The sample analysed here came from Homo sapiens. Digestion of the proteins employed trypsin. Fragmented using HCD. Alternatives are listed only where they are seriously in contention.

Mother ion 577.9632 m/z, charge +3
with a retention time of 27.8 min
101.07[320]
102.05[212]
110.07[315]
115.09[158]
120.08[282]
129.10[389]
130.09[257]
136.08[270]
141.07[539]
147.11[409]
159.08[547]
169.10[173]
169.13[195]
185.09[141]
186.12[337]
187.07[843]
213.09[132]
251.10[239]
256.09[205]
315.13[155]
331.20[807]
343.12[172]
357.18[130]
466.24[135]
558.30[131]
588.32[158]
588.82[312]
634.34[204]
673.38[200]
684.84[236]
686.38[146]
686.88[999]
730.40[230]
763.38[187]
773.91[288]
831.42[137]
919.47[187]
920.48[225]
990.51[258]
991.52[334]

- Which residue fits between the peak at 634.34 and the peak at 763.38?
  The gap amounts to 129.04; the matching residue is glutamate (E) at residue mass 129.04.

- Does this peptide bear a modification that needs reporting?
  Yes, as follows: carbamidomethylation on K7.

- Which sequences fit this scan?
  * ADSSPVK(cam)AGVETTTPSK, fairly high, 90%

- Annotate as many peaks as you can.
  y1 +K at 147.11, y3 +PS at 331.20, y6 +TTT at 634.34, y7 +E at 763.38, y9 +GV at 919.47, y10 +A at 990.51, y11++ +K(cam) at 588.32, y13++ +PV at 686.38, b2 +AD at 187.07, y1-H2O at 129.10, y1-NH3 at 130.09, b3-H2O at 256.09, b4-H2O at 343.12, a2 at 159.08, int. AGVE at 357.18, Imm-E at 102.05

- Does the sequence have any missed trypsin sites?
  No.

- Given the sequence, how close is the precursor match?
  Taking 577.9635 as the calculated m/z, the error equals -0.5 ppm.

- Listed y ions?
  y1, y3, y6, y7, y9, y10, y11 and y13.

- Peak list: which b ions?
  b2.